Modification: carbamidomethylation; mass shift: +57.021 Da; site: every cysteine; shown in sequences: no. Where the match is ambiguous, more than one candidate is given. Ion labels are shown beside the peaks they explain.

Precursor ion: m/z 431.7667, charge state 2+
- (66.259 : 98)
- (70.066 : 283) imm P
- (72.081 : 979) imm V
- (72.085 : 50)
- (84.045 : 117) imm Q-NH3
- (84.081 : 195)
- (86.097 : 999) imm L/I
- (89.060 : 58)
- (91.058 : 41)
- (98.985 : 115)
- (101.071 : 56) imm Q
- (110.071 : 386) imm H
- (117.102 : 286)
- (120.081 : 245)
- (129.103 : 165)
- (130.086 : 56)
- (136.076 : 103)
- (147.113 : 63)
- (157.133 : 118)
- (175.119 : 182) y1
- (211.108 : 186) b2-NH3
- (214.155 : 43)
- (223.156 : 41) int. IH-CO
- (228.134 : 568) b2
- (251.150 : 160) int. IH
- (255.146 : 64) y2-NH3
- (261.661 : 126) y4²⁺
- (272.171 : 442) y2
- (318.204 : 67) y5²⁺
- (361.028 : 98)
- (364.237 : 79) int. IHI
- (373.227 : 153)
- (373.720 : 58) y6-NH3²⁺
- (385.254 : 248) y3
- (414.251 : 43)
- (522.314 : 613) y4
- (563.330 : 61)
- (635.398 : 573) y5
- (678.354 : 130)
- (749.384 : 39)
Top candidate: VQIHIPR (0.98)
Modified residues: none
Molecular formula: C39H67N13O9
Precursor mass error: +0.4 ppm
Share of listed intensity explained: 74%
Cleavages seen: 5 of 6
Measured neutral mass: 861.519 Da
Termini: one end was not made by the enzyme
Residues whose order the peaks leave open: V1-Q2

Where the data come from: The digesting enzyme was trypsin. The instrument in this experiment was Q Exactive Plus.